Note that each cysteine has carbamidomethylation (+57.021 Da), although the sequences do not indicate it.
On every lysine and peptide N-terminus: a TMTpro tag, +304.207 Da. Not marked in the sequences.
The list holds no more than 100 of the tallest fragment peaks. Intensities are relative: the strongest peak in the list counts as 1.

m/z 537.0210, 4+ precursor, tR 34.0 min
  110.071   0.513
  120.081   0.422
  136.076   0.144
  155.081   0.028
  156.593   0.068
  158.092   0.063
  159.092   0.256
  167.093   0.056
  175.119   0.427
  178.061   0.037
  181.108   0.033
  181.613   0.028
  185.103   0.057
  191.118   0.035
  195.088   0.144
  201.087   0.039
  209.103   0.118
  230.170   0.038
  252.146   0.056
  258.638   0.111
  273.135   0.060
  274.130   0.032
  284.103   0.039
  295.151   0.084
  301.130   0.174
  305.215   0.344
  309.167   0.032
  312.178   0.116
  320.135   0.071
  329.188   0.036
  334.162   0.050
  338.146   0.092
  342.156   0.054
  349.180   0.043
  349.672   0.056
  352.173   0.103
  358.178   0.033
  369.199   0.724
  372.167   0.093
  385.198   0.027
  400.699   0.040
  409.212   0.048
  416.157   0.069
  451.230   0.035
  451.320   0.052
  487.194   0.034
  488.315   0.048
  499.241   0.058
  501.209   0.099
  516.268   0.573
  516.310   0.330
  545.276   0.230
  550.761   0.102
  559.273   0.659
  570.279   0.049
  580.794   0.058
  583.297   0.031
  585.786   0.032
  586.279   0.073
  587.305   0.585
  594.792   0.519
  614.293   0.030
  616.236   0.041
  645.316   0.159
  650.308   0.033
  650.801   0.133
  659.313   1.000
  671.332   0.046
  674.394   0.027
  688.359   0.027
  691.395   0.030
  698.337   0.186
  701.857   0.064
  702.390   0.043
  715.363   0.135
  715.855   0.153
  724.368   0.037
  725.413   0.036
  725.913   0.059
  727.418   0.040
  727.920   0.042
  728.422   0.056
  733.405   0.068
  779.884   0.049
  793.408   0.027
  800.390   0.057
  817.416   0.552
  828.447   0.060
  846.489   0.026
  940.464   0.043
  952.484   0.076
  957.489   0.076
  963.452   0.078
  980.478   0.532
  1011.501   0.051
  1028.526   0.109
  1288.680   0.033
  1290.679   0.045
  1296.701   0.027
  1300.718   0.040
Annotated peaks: 175.119 y1, 312.178 y2, 156.593 y2 2+, 369.199 y3, 185.103 y3 2+, 516.268 y4, 258.638 y4 2+, 587.305 y5, 715.363 y6, 828.447 y7, 957.489 y8, 1028.526 y9, 583.297 y10 2+, 516.310 b2, 702.390 b3, 817.416 b4, 980.478 b5, 559.273 b6 2+, 594.792 b7 2+, 659.313 b8 2+, 715.855 b9 2+, 779.884 b10 2+, 158.092 y1-NH3, 295.151 y2-NH3, 352.173 y3-NH3, 499.241 y4-NH3, 570.279 y5-NH3, 698.337 y6-NH3, 349.672 y6-NH3 2+, 940.464 y8-NH3, 1011.501 y9-NH3, 800.390 b4-NH3, 963.452 b5-NH3, 550.761 b6-NH3 2+, 585.786 b7-H2O 2+, 586.279 b7-NH3 2+, 650.308 b8-H2O 2+, 650.801 b8-NH3 2+, 488.315 a2, 674.394 a3, 952.484 a5, 167.093 int(GH-CO), 181.108 int(HA-CO), 195.088 int(GH), 201.087 int(AE), 209.103 int(HA), 273.135 int(NW-CO), 301.130 int(NW), 320.135 int(HAE-H2O), 338.146 int(HAE), 342.156 int(FGH), 372.167 int(YHA), 416.157 int(NWD), 451.230 int(HAEI), 487.194 int(DYHA), 501.209 int(YHAE), 110.071 imm(H), 120.081 imm(F), 136.076 imm(Y), 159.092 imm(W), 305.215 whole tag
Interpretation: PNWDYHAEIQAFGHR
Confidence: 99%
Error: +1.7 ppm | Matched intensity: 86% | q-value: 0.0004 | Organism: Homo sapiens

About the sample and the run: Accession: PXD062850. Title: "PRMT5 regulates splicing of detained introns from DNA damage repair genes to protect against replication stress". Sample species: Homo sapiens. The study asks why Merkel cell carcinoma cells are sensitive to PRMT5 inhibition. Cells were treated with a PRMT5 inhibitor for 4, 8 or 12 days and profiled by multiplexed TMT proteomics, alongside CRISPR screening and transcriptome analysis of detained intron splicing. Experimental condition: material: Merkel cell carcinoma cells. The enzyme used for digestion was trypsin. Fragmentation was carried out by HCD, with Orbitrap Eclipse as the instrument.